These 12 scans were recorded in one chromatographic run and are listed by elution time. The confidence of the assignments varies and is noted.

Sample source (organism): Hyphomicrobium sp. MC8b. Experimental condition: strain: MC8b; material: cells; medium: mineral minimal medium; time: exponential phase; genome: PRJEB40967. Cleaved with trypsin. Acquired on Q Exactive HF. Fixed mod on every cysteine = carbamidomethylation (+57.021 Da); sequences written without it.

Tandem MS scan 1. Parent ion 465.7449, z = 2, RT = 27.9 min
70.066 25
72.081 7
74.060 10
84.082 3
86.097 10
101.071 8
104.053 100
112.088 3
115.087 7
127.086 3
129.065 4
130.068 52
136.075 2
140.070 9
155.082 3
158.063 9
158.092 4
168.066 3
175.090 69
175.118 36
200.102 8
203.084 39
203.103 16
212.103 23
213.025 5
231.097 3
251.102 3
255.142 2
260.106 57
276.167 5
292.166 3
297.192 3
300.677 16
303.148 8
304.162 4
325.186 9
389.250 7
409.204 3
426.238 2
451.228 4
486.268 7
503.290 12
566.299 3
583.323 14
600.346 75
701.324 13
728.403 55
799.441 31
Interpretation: unassigned

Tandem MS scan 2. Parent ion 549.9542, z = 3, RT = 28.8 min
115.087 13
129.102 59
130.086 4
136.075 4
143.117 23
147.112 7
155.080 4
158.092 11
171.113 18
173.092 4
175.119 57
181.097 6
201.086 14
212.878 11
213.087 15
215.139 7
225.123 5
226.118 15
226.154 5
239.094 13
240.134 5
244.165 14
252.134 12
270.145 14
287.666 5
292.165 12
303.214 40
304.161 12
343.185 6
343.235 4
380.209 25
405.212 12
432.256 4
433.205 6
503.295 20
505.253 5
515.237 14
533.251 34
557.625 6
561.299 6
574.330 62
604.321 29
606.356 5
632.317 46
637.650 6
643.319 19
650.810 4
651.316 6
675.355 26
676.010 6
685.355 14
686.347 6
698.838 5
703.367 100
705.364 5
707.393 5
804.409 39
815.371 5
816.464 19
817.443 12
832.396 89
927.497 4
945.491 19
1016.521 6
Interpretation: no peptide assigned

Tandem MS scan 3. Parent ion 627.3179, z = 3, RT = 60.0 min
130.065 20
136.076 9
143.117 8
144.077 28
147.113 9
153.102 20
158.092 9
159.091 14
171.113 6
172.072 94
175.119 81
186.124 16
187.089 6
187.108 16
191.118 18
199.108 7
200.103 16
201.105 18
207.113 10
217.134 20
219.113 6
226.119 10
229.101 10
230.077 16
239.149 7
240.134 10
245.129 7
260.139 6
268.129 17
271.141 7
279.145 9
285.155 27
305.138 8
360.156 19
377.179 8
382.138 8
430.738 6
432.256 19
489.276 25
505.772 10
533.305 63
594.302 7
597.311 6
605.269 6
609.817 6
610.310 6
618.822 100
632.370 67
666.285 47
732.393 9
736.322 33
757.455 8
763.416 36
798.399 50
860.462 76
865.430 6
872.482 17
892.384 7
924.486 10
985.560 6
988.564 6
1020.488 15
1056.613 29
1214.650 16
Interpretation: NGIPFDPEKPMVTSGIR plus a sodium ion in place of a proton (+21.982 Da), site not determined [fairly confident]
Peak labels: y1 = 175.12 | y4 = 432.26 | y5 = 533.31 | y6 = 632.37 | y7 = 763.42 | y8 = 860.46 | y8++ = 430.74 | y9 = 988.56 | y11 = 1214.65 | y14++ = 798.40 | b2 = 172.07 | b3 = 285.16 | b6 = 666.29 | b8 = 892.38 | b9 = 1020.49 | y1-NH3 = 158.09 | b3-NH3 = 268.13 | a2 = 144.08 | internal GI-CO = 143.12 | internal GI = 171.11 | internal PM-CO = 201.11 | internal PF-CO = 217.13 | internal PM = 229.10 | internal PF = 245.13 | internal PFD[Cation:Na] = 382.14

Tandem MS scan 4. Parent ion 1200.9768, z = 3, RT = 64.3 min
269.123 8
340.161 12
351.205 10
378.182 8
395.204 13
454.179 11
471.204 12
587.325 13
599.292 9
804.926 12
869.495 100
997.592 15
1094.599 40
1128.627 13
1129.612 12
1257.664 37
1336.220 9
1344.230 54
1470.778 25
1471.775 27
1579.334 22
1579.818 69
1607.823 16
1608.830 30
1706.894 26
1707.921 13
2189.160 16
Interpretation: VDVKPGNAMPLSAMPIGTIVHNVEMKPGKGGQVAR isolated at M+2 [leaning] / VDVKPGN[Deamidated]AMPLSAMPIGTIVHNVEMKPGKGGQVAR isolated at M+1 [doubtful]
A deamidated peptide is hard to tell from a heavier isotope of the unmodified one.
Peak labels (top candidate): y6 = 587.33 | y9 = 869.50 | y10 = 997.59 | y11 = 1128.63 | y12 = 1257.66 | y14 = 1470.78 | y15 = 1607.82 | y16 = 1706.89 | y21++ = 1094.60 | y26++ = 1344.23 | y31++ = 1579.33 | internal PGN = 269.12 | internal PGNA = 340.16 | y14 iso1 = 1471.78 | y15 iso1 = 1608.83

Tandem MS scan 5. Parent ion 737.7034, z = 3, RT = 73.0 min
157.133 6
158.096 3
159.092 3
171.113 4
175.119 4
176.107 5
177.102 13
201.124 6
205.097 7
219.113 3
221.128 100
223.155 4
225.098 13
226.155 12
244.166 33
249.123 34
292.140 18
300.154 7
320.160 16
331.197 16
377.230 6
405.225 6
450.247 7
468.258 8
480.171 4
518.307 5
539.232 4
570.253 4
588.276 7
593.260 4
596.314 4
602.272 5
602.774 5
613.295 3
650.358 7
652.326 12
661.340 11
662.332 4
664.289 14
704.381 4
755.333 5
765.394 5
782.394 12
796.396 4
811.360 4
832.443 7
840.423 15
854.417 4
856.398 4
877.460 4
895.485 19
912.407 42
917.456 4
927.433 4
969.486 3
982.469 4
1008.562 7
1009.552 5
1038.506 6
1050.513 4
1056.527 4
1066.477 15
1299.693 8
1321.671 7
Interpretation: TFALDLNDPGHILWQHSPK with a sodium ion in place of a proton (+21.982 Da); the site is not settled [fairly confident]
Peak labels: y2 = 244.17 | y3 = 331.20 | y4 = 468.26 | y5 = 596.31 | y6 = 782.39 | y7 = 895.49 | y8 = 1008.56 | y11 = 1299.69 | y11++ = 650.36 | b2 = 249.12 | b3 = 320.16 | b5 = 570.25 | b8 = 912.41 | b10 = 1066.48 | b11++ = 602.27 | y2-H2O = 226.16 | y4-H2O = 450.25 | y7-H2O = 877.46 | a2 = 221.13 | internal FA = 219.11 | internal HS = 225.10 | internal PGH = 292.14 | internal PGHI = 405.23 | internal D[Cation:Na]LND = 480.17 | internal PGHIL = 518.31 | internal WQHS = 539.23 | immonium W = 159.09 | b11++ iso1 = 602.77

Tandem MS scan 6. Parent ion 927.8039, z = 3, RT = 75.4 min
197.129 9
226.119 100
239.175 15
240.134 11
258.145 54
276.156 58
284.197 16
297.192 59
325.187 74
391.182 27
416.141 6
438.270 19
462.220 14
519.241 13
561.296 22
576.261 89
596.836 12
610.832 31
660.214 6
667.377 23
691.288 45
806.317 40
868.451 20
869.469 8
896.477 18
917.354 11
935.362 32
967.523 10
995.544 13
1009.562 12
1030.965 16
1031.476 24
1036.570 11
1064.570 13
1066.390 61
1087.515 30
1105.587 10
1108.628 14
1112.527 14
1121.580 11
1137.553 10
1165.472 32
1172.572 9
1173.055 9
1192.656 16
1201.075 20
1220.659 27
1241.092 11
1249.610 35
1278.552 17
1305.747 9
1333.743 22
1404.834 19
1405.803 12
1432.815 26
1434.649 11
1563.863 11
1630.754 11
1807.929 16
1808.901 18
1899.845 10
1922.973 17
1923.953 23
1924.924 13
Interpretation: not identified

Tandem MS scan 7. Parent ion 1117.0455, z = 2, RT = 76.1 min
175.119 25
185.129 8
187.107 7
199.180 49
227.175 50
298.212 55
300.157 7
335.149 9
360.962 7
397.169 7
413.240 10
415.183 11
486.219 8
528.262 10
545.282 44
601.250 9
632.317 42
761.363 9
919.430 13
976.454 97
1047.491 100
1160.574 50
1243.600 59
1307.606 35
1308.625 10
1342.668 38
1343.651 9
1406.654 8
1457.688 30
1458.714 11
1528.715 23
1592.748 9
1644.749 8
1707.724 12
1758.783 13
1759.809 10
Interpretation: unassigned

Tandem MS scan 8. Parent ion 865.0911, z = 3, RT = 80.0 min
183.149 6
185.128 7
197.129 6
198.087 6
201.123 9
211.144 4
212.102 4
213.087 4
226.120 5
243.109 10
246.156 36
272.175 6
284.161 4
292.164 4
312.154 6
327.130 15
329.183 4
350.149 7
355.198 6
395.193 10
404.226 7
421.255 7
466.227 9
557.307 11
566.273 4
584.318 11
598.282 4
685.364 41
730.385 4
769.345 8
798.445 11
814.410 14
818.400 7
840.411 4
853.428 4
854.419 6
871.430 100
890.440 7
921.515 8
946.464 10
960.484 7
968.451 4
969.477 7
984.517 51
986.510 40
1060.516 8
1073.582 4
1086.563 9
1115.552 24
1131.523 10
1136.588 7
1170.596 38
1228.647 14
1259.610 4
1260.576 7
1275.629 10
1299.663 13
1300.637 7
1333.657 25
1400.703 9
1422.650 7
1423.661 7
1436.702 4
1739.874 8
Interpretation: KFPNDSLSGNAQYWLGETYFVR isolated at M+1 [confident]
Peak labels: y3 = 421.26 | y4 = 584.32 | y5 = 685.36 | y6 = 814.41 | y7 = 871.43 | y8 = 984.52 | y9 = 1170.60 | y10 = 1333.66 | b9 = 946.46 | b10 = 1060.52 | b11++ = 566.27 | b12 = 1259.61 | b13 = 1422.65 | y3-NH3 = 404.23 | y7-H2O = 853.43 | internal SL = 201.12 | internal PN = 212.10 | internal GNA = 243.11 | internal PND = 327.13 | internal YW = 350.15 | b13 iso1 = 1423.66

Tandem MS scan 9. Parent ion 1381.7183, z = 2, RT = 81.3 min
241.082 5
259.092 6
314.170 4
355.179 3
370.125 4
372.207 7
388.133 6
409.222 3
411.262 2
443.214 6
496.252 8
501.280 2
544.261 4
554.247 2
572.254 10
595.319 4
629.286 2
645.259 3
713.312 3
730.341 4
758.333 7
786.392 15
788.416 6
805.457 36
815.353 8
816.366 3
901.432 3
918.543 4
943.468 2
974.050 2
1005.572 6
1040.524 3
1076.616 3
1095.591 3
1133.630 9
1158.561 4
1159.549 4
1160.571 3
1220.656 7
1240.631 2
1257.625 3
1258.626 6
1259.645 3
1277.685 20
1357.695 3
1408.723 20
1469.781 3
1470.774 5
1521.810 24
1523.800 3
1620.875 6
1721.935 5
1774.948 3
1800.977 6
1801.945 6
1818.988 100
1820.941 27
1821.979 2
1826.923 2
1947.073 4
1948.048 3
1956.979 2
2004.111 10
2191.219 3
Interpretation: ALEEEWGKPAVLM[Oxidation]GSGASIPIVTSFR isolated at M+1 [fairly confident]
Peak labels: y3 = 409.22 | y17 = 1721.94 | y18 = 1818.99 | y19 = 1947.07 | y19++ = 974.05 | y20 = 2004.11 | y21++ = 1095.59 | b3 = 314.17 | b4 = 443.21 | b5 = 572.25 | b6 = 758.33 | b7 = 815.35 | b8 = 943.47 | b9 = 1040.52 | y18-H2O = 1800.98 | y18-NH3 = 1801.95 | b5-H2O = 554.25 | a5 = 544.26 | a6 = 730.34 | internal EEE-H2O = 370.13 | internal WGK = 372.21 | internal EEE = 388.13 | internal SIPI = 411.26

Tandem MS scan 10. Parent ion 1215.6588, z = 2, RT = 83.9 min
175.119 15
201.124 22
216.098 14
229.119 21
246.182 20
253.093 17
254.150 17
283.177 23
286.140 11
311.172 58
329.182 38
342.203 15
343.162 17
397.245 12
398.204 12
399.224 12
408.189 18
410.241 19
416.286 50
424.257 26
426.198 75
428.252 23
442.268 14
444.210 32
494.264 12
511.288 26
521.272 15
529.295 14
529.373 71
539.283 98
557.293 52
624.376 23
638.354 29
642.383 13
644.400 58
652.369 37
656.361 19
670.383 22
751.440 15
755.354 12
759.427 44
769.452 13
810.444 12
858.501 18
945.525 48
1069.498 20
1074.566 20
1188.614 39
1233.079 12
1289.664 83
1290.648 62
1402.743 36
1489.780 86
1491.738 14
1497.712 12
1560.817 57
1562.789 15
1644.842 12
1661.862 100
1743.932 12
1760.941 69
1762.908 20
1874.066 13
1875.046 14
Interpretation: no peptide assigned

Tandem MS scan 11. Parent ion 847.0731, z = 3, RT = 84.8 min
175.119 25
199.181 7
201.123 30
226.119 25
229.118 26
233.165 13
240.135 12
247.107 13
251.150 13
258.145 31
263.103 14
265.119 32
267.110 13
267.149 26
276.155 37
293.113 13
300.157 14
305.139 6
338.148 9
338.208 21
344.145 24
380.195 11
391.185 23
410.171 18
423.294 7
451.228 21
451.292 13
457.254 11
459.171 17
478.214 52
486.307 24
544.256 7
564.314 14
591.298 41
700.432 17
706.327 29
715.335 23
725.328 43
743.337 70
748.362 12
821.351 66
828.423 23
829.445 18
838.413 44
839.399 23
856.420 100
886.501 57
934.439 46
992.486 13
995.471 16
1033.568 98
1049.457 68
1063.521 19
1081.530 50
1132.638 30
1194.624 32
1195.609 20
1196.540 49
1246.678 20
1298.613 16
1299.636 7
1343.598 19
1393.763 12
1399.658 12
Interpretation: EYLAEHIPGALFFDIDDLSDEK isolated at M+2 [confident]
Peak labels: y2 = 276.16 | y3 = 391.19 | y4 = 478.21 | y5 = 591.30 | y6 = 706.33 | y7 = 821.35 | y8 = 934.44 | y9 = 1049.46 | y10 = 1196.54 | y11 = 1343.60 | b2 = 293.11 | b6 = 743.34 | b7 = 856.42 | b10 = 1081.53 | b11 = 1194.62 | y2-H2O = 258.15 | b6-H2O = 725.33 | b7-H2O = 838.41 | b9-H2O = 992.49 | b10-H2O = 1063.52 | a2 = 265.12 | a7 = 828.42 | internal LS = 201.12 | internal PGA = 226.12 | internal DI = 229.12 | internal HI = 251.15 | internal FD = 263.10 | internal EH = 267.11 | internal AEH = 338.15 | internal DID = 344.15 | internal EHI = 380.20 | internal FFD = 410.17 | internal LAEH = 451.23 | internal DIDD = 459.17

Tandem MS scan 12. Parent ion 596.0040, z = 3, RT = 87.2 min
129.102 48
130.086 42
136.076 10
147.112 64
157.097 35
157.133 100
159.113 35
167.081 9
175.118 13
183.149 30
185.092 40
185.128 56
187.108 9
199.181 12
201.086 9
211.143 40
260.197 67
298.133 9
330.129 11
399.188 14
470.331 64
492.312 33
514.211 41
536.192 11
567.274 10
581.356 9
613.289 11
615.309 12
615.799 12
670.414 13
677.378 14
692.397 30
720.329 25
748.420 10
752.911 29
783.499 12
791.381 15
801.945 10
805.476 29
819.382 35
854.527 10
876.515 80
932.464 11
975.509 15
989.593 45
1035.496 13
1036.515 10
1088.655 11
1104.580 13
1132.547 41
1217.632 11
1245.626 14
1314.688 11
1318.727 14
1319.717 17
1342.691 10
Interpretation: LAPSVDDVIALAEPILK with a sodium ion in place of a proton (+21.982 Da); the site is not settled [fairly confident]
Peak labels: y1 = 147.11 | y2 = 260.20 | y4 = 470.33 | y6 = 692.40 | y7 = 805.48 | y8 = 876.52 | y9 = 989.59 | y10 = 1088.66 | y12 = 1318.73 | y14++ = 752.91 | b2 = 185.13 | y1-H2O = 129.10 | y1-NH3 = 130.09 | a2 = 157.13 | internal PS-CO = 157.10 | internal SV-CO = 159.11 | internal PS-H2O = 167.08 | internal PI-CO = 183.15 | internal PS = 185.09 | internal SV = 187.11 | internal PI = 211.14 | internal VDD = 330.13 | internal PSVD = 399.19 | internal PSVDD = 514.21